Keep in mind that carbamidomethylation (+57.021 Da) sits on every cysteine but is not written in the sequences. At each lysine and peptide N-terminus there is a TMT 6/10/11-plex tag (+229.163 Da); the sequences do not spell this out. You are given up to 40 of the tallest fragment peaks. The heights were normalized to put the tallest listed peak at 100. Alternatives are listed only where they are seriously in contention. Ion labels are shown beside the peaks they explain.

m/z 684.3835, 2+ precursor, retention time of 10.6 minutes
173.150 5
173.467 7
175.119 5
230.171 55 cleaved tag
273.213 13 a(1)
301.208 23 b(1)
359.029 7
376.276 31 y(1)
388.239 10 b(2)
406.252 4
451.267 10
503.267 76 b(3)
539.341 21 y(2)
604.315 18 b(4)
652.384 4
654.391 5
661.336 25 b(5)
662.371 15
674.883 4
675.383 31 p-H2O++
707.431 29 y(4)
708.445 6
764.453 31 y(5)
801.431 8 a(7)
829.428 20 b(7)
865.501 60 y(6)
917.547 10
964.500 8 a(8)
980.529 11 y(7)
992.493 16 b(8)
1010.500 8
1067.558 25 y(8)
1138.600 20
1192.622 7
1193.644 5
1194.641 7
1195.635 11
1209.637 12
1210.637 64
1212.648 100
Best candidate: ASDTGPAYK (very high, 99%)
Chemical formula: C55[13C]8H100N12[15N]2O19
Calculated monoisotopic mass: 1366.7498 Da
Backbone bonds with an ion: 7 of 8
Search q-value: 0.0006
Neutral mass: 1366.752 Da
Peptide ends: one end was not made by the enzyme
Order not shown by the fragments: P6-A7

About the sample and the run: Derived from Chlamydomonas reinhardtii. Experimental condition: material: extracellular vesicles from culture medium. Enzyme used for proteolysis: trypsin. Acquired on Orbitrap Fusion with HCD.